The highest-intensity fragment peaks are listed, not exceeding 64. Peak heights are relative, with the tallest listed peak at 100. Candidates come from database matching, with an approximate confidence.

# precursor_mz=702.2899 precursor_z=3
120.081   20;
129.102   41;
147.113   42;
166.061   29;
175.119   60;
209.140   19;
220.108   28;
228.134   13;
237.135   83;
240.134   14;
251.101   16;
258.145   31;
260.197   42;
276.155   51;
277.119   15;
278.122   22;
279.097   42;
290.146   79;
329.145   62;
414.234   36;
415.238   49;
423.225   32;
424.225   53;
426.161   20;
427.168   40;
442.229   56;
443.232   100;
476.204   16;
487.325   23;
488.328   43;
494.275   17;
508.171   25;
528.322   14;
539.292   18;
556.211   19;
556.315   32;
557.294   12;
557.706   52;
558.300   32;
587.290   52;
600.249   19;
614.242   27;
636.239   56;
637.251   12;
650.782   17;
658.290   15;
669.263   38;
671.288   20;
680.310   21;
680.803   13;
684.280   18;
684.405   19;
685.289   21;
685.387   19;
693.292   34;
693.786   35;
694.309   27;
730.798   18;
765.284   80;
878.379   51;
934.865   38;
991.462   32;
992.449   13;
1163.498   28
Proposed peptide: VHKEC[Trioxidation]C[Carbamidomethyl]HGDLLEC[Carbamidomethyl]ADDR
Confidence: 90%
Also possible: -
Modified residues: trioxidation on C5, carbamidomethylation on C6 and carbamidomethylation on C13
Molecular formula: C81H129N27O33S3
Monoisotopic mass: 2103.8408 Da
Error: +3.3 ppm
Matched intensity: 29%
Backbone bonds with an ion: 12 of 16
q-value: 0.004
Taxon: Bos taurus
Residues the ladder does not order: K3-E4, G8-D9, C13-D15
Identified fragments:
y1 175.12
a2 209.14
b2 237.14
y2 290.15
b4 494.28
b9++ 557.71
b10++ 614.24
y5 636.24
y11++ 650.78
y16+++ 669.26
y12++ 730.80
y6 765.28
y15++ 934.87
y10 1163.50

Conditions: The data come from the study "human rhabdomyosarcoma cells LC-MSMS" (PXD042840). Biological source: Homo sapiens. Recorded for this sample: strain: RD cell line; EV-A71 strain H; material: cells; medium: DMEM with 2% FBS; treatment: EV-A71 infection + Pien Tze Huang; dose: 20 µg/mL Pien Tze Huang; MOI 0.01; time: 24 h. The digesting enzyme was trypsin. The mass spectrometer used was Q Exactive HF, with HCD as the fragmentation method.